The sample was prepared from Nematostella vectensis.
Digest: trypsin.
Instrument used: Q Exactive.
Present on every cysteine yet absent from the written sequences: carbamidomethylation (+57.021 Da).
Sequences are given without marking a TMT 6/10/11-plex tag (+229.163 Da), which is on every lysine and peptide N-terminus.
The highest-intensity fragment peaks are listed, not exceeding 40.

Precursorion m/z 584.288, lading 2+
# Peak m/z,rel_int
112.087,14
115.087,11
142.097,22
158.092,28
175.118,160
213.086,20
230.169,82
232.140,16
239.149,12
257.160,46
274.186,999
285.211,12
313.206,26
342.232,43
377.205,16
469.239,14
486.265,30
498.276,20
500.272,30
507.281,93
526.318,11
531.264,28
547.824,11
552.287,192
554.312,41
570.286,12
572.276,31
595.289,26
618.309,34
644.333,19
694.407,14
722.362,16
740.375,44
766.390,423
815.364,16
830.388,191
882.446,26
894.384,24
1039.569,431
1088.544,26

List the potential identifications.
M[Oxidation]M[Oxidation]GTPDVR
Probability: 0.99

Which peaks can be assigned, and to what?
immonium R-NH3 112.087, y1-NH3 158.092, y1 175.118, int. PD 213.086, tag ion 230.169, y2-NH3 257.160, y2 274.186, b1 377.205, y4-NH3 469.239, y4 486.265, prec-CH4SO^2+ 552.287, y5-NH3 570.286, b4-CH4SO 618.309, y6 644.333, b6-CH4SO 830.388, b6 894.384

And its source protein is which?
Large ribosomal subunit protein eL31 (NEMVEDRAFT_v1g235042, A7S786), residues 53 to 60.